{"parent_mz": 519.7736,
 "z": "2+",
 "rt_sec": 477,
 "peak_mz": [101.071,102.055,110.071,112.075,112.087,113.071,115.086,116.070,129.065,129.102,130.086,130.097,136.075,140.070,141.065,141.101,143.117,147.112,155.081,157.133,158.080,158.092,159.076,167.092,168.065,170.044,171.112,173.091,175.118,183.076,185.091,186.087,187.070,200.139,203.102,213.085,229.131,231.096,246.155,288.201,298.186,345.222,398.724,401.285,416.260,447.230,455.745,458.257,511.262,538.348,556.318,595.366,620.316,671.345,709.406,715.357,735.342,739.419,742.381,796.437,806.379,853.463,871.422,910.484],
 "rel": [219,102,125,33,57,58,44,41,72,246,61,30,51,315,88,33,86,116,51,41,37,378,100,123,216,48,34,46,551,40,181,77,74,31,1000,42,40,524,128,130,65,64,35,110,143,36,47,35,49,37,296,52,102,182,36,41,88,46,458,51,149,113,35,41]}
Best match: GANSNH[Carbamidomethyl]IIR
Assignment confidence: strong
Other candidates: none
Calculated monoisotopic mass: 1037.5366 Da | Precursor mass error: -3.8 ppm | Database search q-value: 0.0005 | Precursor neutral mass: 1037.533 Da | Order not fixed by the main ion series: G1-A2
Assignments: {"101.07": "a2", "110.07": "imm(H)", "112.09": "imm(R-17)", "129.07": "b2", "158.09": "y1-17", "175.12": "y1", "288.20": "y2", "298.19": "y4^2", "398.72": "y6^2", "401.29": "y3", "447.23": "y7-17^2", "455.75": "y7^2", "511.26": "p-17^2", "595.37": "y4", "709.41": "y5", "796.44": "y6", "910.48": "y7"}

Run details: Protease used: trypsin. The spectra come from Q Exactive HF, and fragmentation was by HCD.